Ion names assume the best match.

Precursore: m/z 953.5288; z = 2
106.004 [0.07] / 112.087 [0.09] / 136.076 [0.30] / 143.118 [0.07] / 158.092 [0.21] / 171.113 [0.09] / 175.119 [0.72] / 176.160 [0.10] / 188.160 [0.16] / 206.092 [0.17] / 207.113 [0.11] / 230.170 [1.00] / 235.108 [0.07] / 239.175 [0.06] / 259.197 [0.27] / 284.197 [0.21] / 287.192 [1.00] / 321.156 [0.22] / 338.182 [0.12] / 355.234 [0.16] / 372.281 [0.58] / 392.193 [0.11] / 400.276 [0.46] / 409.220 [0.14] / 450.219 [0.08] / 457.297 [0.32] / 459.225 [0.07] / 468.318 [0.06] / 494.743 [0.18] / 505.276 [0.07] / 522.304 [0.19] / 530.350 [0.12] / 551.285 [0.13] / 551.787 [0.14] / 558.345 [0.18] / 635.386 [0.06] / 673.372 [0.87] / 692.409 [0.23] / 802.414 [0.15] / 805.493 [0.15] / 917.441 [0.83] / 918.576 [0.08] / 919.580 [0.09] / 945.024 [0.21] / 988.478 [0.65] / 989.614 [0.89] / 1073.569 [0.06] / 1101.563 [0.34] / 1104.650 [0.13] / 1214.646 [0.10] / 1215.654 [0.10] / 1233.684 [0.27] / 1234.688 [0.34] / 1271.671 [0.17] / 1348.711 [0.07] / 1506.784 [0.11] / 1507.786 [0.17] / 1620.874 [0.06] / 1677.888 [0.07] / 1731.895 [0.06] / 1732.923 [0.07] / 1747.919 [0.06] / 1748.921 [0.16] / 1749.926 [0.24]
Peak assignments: 175.119 y1 | 338.182 y2 | 409.220 y3 | 522.304 y4 | 635.386 y5 | 692.409 y6 | 805.493 y7 | 918.576 y8 | 989.614 y9 | 1104.650 y10 | 1233.684 y11 | 1348.711 y12 | 1506.784 y14 | 287.192 b1 | 400.276 b2 | 457.297 b3 | 558.345 b4 | 673.372 b5 | 802.414 b6 | 917.441 b7 | 988.478 b8 | 1101.563 b9 | 1214.646 b10 | 1271.671 b11 | 158.092 y1-NH3 | 321.156 y2-NH3 | 392.193 y3-NH3 | 505.276 y4-NH3 | 259.197 a1 | 372.281 a2 | 530.350 a4 | 1073.569 a9 | 143.118 internal LG-CO | 171.113 internal LG | 207.113 internal AY-CO | 235.108 internal AY | 284.197 internal IIG | 355.234 internal AIIG | 112.087 imm R-NH3 | 136.076 imm Y | 230.170 cleaved tag | 919.580 y8 iso1 | 1215.654 b10 iso1 | 1234.688 y11 iso1 | 1507.786 y14 iso1
Candidates:
1) (tmt)-GLGTDEDAIIGILAYR | confident
Modifications: a TMT 6/10/11-plex tag on the N-terminus
Formula: C82[13C]4H141N20[15N]O27
Precursor mass error: +1.1 ppm
Cleavages seen: 15 of 15
Taxon: Mus musculus
Observed mass: 1905.043 Da

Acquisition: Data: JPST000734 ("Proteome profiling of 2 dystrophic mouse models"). The sample was taken from Mus musculus. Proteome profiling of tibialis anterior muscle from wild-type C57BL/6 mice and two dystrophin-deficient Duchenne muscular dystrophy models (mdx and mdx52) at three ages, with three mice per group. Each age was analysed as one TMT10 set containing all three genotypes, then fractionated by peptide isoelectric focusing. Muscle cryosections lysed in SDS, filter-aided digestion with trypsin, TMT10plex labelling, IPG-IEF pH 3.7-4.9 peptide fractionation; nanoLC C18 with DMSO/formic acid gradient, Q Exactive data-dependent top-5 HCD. Recorded for this sample: strain: C57BL/6 background; material: tibialis anterior muscle; health: mixed: healthy and Duchenne muscular dystrophy models; time: 16 weeks of age; multiplexed genotypes: wild type, mdx, mdx52 (3 mice each); fraction: IEF fraction 16. Enzyme used for proteolysis: trypsin. Tandem mass spectra were obtained on Q Exactive by means of HCD fragmentation.